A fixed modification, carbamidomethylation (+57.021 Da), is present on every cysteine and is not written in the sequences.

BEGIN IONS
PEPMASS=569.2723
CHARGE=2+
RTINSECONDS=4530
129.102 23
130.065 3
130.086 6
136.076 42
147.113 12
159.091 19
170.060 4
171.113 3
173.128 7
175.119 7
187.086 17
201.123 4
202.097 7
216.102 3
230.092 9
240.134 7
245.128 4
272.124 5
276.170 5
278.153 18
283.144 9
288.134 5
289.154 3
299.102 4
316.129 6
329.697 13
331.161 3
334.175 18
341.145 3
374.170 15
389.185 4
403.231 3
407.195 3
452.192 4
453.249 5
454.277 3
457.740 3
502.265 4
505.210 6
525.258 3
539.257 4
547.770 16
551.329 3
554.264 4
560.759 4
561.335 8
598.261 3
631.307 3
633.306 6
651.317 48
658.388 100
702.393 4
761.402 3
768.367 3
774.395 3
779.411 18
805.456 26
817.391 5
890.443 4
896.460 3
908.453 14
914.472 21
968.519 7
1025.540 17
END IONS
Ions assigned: y1 +K = 147.113, y2 +M = 278.153, y3 +E = 407.195, y4 +F = 554.264, y5 +P = 651.317, y6 +K = 779.411, y7 +E = 908.453, b1 +(carb)-W = 230.092, y1-H2O = 129.102, y1-NH3 = 130.086, y3-H2O = 389.185, y5-H2O = 633.306, y6-H2O = 761.402, y7-H2O = 890.443, a1 = 202.097, p-NH3^2 = 560.759, int. PFE = 374.170, int. EKPF = 502.265, int. PFEM = 505.210, imm. W = 159.091
Peptide: (carb)-WEKPFEMK
Confidence in the match: fairly high
Other contenders: nothing close
Mods: carbamylation on the N-terminus | Molecular formula: C53H76N12O14S | Theoretical neutral mass: 1136.5325 Da | Error: -2.1 ppm | Intensity explained: 35% | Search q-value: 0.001 | Protein match: Alpha-1-antiproteinase (SERPINA1, P34955) | Residues: 216-223 | Species: Bos taurus | Neutral mass: 1136.530 Da | Stretches of unproven order: none

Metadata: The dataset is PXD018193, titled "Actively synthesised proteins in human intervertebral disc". organism=Homo sapiens. Recorded for this sample: material: annulus fibrosus; treatment: ex vivo explant culture with heavy arginine and lysine in hypoxia (1% oxygen); time: 7 days; medium: arginine- and lysine-free alpha-MEM with 10% dialysed FBS, Arg6 and Lys4. Protease: trypsin. Spectra were recorded on Orbitrap Fusion Lumos using HCD fragmentation.